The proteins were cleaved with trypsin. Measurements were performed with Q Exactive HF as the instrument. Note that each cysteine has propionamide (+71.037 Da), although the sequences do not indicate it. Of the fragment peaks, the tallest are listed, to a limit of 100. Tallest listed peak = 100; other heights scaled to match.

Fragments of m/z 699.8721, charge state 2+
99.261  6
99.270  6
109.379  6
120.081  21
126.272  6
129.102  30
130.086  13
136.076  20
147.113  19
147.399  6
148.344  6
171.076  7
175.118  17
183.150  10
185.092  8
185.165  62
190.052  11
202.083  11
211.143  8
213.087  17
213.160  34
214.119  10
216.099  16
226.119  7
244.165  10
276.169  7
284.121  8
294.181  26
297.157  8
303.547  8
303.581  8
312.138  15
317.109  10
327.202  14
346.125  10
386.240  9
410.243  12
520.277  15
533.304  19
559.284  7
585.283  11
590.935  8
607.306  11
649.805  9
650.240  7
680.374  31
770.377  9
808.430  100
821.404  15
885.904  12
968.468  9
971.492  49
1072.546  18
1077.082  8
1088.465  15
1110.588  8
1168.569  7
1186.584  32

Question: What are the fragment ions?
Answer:
ion	m/z
y1	175.118
y2	276.169
y5	533.304
y6	680.374
y8	808.430
y9	971.492
y10	1072.546
y11	1186.584
b2	213.160
b3	327.202
y11-H2O	1168.569
y11-NH3(2+)	585.283
b4-H2O	410.243
a2	185.165
internal VN	214.119
internal NT	216.099
imm. F	120.081
imm. Y	136.076

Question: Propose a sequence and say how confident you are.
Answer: IVNTYGAFGSITR - 99%

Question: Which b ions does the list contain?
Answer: b2 and b3.

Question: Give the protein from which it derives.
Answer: Lipase maturation factor 1 (LMF1, Q0P5C0), residues 396 to 408.